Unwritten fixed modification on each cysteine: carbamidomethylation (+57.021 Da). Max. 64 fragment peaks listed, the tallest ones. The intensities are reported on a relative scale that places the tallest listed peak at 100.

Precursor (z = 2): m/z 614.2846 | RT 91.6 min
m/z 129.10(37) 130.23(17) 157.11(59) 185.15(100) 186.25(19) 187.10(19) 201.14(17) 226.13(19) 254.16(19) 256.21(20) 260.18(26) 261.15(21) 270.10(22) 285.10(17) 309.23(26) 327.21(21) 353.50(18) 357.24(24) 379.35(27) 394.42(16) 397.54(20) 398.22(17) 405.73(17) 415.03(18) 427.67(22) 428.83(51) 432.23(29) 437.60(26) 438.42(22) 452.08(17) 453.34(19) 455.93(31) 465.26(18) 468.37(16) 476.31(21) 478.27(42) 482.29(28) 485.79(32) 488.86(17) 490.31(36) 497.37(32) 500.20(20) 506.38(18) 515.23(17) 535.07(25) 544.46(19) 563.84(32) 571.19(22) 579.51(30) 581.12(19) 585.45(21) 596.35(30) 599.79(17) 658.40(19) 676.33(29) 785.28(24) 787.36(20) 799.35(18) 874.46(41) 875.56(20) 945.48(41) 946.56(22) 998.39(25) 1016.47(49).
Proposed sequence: IAASLS(+79.97)DDDLK
Probability correct: 90%
Competing matches: IAAS(+79.97)LSDDDLK (5%)
Mods: phosphorylation on S6 | Calculated mass: 1226.5432 Da | Mass error: +9.3 ppm | Share of listed intensity explained: 30% | Bond coverage: 4 of 10 | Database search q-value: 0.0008 | Precursor neutral mass: 1226.555 Da | Residues whose order the peaks leave open: I1-A2, S4-D7, L10-K11
Interpreted peaks, assuming the first: 129.10 = y1-H2O, 157.11 = a2, 185.15 = b2, 256.21 = b3, 260.18 = y2, 357.24 = y3-H2O, 490.31 = y4, 787.36 = y7-H3PO4, 874.46 = y8-H3PO4, 875.56 = y8-H3PO4 13C, 945.48 = y9-H3PO4, 946.56 = y9-H3PO4 13C, 1016.47 = y10-H3PO4

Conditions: The origin of the sample is Saccharomyces cerevisiae. The study examines how the TORC1 regulators Ait1, Gcn2 and SEAC/GATOR tune TORC1 signalling in budding yeast as cells shift from glutamine to proline medium and then to complete nitrogen starvation. Phosphoproteomics, with total protein measured from the enrichment flow-through, is compared across mutant strains and nitrogen conditions. Proteins reduced/alkylated (TCEP, iodoacetamide), digested with LysC then trypsin, C18 desalted, phosphopeptides enriched with Ti(IV)-IMAC (flow-through kept for total protein); label-free LC-MS/MS on Orbitrap Fusion Lumos. The digest was prepared with trypsin. The spectra were recorded on Orbitrap Fusion Lumos. MS2 resolution: low (0.5 m/z tolerance).